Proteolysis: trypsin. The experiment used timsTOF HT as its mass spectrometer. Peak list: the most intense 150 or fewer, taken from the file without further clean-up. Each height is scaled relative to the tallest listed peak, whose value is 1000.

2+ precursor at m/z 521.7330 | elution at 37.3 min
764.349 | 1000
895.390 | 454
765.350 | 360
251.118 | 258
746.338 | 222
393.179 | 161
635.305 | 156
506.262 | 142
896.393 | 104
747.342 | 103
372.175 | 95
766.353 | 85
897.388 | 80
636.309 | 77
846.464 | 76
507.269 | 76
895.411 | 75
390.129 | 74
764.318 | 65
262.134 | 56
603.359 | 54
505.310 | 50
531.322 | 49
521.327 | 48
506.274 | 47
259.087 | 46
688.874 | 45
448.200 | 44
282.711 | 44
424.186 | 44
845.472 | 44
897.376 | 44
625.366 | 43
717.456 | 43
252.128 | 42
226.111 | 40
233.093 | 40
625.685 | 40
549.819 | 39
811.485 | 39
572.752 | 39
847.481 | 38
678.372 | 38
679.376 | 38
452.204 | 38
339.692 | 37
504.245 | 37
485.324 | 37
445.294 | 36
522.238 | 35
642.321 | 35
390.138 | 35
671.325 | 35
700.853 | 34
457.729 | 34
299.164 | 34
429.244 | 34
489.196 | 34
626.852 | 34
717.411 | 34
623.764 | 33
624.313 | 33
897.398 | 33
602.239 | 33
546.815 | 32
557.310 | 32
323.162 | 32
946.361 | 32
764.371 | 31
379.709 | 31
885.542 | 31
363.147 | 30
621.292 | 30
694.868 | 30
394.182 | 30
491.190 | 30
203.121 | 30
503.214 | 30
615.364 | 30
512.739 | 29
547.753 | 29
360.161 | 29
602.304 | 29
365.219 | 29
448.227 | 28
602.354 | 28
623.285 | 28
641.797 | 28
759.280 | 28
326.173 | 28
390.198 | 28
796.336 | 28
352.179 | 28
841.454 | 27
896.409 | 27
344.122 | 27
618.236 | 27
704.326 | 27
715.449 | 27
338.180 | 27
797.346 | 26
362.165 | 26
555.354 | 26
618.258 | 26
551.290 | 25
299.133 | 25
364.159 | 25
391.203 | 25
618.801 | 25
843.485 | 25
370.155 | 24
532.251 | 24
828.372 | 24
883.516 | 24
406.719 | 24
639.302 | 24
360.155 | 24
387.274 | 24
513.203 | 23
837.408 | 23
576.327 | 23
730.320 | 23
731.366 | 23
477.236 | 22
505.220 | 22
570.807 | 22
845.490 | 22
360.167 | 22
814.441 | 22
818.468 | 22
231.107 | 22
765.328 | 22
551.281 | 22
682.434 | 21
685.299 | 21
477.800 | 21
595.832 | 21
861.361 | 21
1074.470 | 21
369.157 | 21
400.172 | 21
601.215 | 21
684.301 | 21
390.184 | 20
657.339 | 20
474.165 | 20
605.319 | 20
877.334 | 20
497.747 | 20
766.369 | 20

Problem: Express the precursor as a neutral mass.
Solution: 1041.451 Da = 2 × (m/z − 1.00728).

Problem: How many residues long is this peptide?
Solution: It contains 8 residues.

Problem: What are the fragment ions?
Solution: 764.349 y6, 895.390 y7, 765.350 y6 iso1, 251.118 a2, 746.338 y6-H2O, 393.179 y3, 635.305 y5, 506.262 y4, 896.393 y7 iso1, 747.342 y6-H2O iso1, 372.175 internal EEI, 766.353 y6 iso2, 636.309 y5 iso1, 507.269 y4 iso1, 390.129 internal MEE, 448.200 y7^2, 394.182 y3 iso1, 503.214 internal MEEI, 360.161 internal IMD

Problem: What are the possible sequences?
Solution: FMEEIMDK (99%)